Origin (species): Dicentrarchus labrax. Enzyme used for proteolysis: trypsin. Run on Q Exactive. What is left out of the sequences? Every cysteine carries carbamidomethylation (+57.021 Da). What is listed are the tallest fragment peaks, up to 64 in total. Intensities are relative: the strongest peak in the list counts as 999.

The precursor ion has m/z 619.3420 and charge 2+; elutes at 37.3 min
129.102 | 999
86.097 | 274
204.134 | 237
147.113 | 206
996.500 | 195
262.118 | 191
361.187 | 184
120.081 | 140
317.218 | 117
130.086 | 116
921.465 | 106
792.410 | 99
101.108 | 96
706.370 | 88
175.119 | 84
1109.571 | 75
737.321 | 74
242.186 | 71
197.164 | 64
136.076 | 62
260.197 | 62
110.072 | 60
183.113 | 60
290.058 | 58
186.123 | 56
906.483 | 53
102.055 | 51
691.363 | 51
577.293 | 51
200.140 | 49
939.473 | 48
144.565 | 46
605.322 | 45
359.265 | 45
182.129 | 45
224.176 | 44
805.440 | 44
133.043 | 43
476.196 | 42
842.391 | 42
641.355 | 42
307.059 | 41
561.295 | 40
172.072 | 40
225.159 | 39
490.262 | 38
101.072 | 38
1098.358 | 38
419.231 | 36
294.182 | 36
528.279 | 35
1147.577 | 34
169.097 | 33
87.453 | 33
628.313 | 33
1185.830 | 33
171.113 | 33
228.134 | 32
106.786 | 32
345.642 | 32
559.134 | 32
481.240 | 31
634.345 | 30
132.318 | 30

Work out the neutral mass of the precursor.
1236.669 Da, the result of (m/z minus 1.00728) times 2.

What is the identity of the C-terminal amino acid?
Lysine, written K.

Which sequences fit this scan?
KLGFTGSTEIGK (high, 99%)

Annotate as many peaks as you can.
86.097 immonium L/I, 101.108 a1, 102.055 immonium E, 120.081 immonium F, 129.102 y1-H2O, 130.086 y1-NH3, 147.113 y1, 186.123 y2-H2O, 204.134 y2, 224.176 b2-H2O, 225.159 b2-NH3, 242.186 b2, 317.218 y3, 419.231 internal LGFT, 634.345 y6, 691.363 y7, 921.465 b9, 939.473 y9, 996.500 y10, 1109.571 y11